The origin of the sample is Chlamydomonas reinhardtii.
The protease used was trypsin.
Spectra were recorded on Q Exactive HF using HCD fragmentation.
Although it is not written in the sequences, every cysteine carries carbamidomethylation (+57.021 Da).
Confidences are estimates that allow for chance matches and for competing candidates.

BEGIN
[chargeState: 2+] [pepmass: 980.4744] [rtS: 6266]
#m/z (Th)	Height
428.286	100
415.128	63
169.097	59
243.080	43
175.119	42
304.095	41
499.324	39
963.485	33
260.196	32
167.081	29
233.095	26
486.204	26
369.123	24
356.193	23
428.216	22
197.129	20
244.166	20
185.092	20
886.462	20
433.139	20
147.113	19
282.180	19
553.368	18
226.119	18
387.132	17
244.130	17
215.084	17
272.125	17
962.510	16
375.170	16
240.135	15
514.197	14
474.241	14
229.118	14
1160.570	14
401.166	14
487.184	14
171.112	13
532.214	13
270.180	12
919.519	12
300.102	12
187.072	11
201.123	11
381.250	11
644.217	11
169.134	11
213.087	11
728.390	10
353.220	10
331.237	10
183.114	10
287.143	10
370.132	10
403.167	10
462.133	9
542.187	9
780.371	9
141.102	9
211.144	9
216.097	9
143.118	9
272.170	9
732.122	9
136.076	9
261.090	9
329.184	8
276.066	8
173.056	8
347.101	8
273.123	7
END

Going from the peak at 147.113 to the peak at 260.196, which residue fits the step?
Peak-to-peak difference 113.083; matches leucine or isoleucine (L/I), residue mass 113.084.

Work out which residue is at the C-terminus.
The residue is lysine (K).

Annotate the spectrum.
y1 = 147.11; a2 = 233.10; int. APA = 240.14; b2-H2O = 243.08; y2 = 260.20; b2 = 261.09; int. VVA = 270.18; int. GDV = 272.13; int. PAL = 282.18; b3-H2O = 300.10; int. MGD = 304.10; int. AVTG = 329.18; y3 = 331.24; int. APAL = 353.22; int. MGDV = 403.17; b4-H2O = 415.13; y4 = 428.29; b4 = 433.14; y5 = 499.32; b5-H2O = 514.20; b5 = 532.21; y7 = 728.39; y9 = 886.46

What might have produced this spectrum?
EMGDVVAVTGDGTNDAPALK
Estimated probability: 99%

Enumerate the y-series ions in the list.
y1, y2, y3, y4, y5, y7 and y9.

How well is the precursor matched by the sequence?
m/z (calc) = 980.4700; error = +4.4 ppm.

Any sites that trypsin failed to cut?
No site was missed.

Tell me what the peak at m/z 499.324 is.
The ion observed at m/z 499.324 is y5. It represents the last 5 residues (APALK), charge 1+.